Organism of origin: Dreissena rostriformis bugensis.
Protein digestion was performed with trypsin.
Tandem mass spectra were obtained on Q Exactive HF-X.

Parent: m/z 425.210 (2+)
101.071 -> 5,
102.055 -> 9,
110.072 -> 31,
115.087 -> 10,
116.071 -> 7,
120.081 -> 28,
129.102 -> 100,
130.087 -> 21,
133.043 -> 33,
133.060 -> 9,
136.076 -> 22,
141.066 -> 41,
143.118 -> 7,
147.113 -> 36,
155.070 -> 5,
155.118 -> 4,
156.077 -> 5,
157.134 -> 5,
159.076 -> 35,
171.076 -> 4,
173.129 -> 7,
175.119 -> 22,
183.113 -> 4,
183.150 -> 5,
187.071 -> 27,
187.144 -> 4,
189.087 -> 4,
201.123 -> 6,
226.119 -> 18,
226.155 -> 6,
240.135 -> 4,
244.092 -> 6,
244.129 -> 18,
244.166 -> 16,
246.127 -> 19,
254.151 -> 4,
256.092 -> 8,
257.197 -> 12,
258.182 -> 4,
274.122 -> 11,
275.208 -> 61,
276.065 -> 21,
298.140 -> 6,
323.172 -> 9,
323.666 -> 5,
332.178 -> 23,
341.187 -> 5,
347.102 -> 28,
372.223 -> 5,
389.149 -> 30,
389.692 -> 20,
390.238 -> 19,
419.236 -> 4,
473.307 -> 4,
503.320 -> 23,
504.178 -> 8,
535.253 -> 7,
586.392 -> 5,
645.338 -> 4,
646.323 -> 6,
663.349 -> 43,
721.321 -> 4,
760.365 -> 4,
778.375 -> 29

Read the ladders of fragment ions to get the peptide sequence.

The precursor, m/z 425.210 with charge state 2+, has neutral mass 848.405 Da.

y-ion series, C-terminus onward, starting at 19.018 (water plus a proton):
y1 147.113: +128.095 = K
y2 275.208: +128.095 = K
y3 390.238: +115.030 = D
y4 503.320: +113.082 = L/I
y5 663.349: +160.029 = C(+57.02)
y6 778.375: +115.026 = D
From the last y ion to the intact peptide (MH+): 71.04 = A

b ladder, starting at 1.007 for a proton, read from the N-terminus:
b ion 187.071: +186.064 = a gap consistent with W, or A + D, or E + G
b ion 347.102: +160.031 = C(+57.02)

The matched peptide is ADC[+57.0215]LDKK, calculated mass 848.406 Da. Note that the steps do not separate L from I.

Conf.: very strong, 99%
Assignments:
129.102,y1-H2O
275.208,y2
663.349,y5
147.113,y1
159.076,a2
133.043,imm. C(cam)
389.149,int DC[+57.0215]L
778.375,y6
347.102,b3
187.071,b2
503.320,y4
332.178,y5^2
130.087,y1-NH3
276.065,int DC[+57.0215]
389.692,y6^2
390.238,y3
246.127,int C[+57.0215]L-CO
244.129,int DK
257.197,y2-H2O
274.122,int C[+57.0215]L
323.172,y5-H2O^2
504.178,int DC[+57.0215]LD
646.323,y5-NH3
323.666,y5-NH3^2
372.223,y3-H2O
645.338,y5-H2O
760.365,y6-H2O
258.182,y2-NH3